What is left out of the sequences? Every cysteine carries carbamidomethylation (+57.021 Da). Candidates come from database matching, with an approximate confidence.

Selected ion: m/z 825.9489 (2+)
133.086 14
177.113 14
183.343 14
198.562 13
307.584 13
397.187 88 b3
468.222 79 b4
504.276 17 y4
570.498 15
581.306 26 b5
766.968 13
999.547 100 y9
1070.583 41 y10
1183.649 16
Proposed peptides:
* [Gln->pyro-Glu]-QWVALAPLAVDESLR 90%
Modified residues: cyclisation to pyroglutamate on the N-terminus | Formula: C76H119N19O22 | Calculated mass: 1649.8777 Da | Precursor mass error: +3.4 ppm | Intensity explained: 76% | Measured neutral mass: 1649.883 Da | Order not shown by the fragments: Q1-V3, P7-D11, E12-R15

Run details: enzyme=trypsin. Fragmentation by HCD; spectra measured on Q Exactive.